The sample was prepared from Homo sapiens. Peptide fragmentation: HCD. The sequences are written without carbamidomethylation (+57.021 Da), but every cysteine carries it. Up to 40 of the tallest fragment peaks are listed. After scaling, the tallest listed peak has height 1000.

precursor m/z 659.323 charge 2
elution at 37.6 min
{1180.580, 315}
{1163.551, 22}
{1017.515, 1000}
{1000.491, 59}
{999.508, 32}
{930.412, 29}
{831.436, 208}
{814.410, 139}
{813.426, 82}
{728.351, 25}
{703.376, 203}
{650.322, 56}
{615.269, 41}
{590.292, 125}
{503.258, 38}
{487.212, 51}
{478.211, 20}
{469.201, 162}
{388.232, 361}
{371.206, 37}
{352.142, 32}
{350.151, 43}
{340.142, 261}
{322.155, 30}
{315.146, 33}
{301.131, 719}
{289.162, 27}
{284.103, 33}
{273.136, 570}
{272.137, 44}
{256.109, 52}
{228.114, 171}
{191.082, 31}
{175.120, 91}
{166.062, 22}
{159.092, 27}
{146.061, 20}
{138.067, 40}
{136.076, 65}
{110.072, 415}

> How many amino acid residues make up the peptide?
10 residues long.

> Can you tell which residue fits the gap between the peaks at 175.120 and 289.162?
It works out to 114.042, which fits asparagine (N) (residue mass 114.043).

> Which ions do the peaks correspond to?
110.072 [imm H]; 136.076 [imm Y]; 159.092 [imm W]; 175.120 [y(1)]; 272.137 [y(2)-NH3]; 273.136 [a(2)]; 289.162 [y(2)]; 301.131 [b(2)]; 315.146 [int WQ]; 322.155 [int YW-CO]; 350.151 [int YW]; 371.206 [y(3)-NH3]; 388.232 [y(3)]; 469.201 [b(3)-H2O]; 478.211 [int YWQ]; 487.212 [b(3)]; 503.258 [y(4)]; 590.292 [y(5)]; 615.269 [b(4)]; 650.322 [parent-H2O^2]; 703.376 [y(6)]; 728.351 [b(5)]; 813.426 [y(7)-H2O]; 814.410 [y(7)-NH3]; 831.436 [y(7)]; 930.412 [b(7)]; 999.508 [y(8)-H2O]; 1000.491 [y(8)-NH3]; 1017.515 [y(8)]; 1163.551 [y(9)-NH3]; 1180.580 [y(9)]

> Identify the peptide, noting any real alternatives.
HYWQLSDVNR 99%

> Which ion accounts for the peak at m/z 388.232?
The ion y(3) gives the peak at m/z 388.232; it corresponds to the last 3 residues (VNR), charge 1+.

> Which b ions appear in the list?
b2, b3, b4, b5 and b7.

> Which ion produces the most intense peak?
The identity of the m/z 1017.515 peak is y(8): the last 8 residues (WQLSDVNR), charge 1+.